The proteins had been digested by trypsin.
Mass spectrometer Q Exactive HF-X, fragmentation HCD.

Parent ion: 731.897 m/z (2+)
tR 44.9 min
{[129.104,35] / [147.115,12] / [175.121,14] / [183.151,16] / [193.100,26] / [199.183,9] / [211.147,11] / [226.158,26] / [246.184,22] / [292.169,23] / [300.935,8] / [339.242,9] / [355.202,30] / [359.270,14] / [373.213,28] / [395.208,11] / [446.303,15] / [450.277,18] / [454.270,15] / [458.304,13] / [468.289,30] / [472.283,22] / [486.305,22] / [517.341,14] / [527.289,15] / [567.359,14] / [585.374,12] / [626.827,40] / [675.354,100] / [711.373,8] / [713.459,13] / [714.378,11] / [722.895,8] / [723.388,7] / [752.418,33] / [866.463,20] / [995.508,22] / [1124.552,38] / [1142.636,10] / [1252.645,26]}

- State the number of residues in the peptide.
  12 residues.

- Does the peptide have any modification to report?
  No modifications to list.

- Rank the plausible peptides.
  * LPKEENPFLGYR | near certain

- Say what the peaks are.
  175.121 y1, 183.151 a2, 211.147 b2, 226.158 int(PK), 339.242 b3, 355.202 int(PKE), 395.208 y3, 450.277 b4-H2O, 468.289 b4, 626.827 y10++, 675.354 y11++, 711.373 b6, 722.895 p-H2O++, 723.388 p-NH3++, 752.418 y6, 866.463 y7, 995.508 y8, 1124.552 y9, 1252.645 y10

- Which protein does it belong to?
  Phosphoenolpyruvate-protein phosphotransferase (ptsP, A0AB35G1P4, Leuconostoc gelidum), residues 349 to 360; number of other genes with the same peptide: 1.

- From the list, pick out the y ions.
  y1, y3, y6, y7, y8, y9, y10 and y11.

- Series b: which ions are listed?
  b2, b3, b4 and b6.

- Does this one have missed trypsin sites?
  The enzyme failed to cut after K3, giving a count of 1.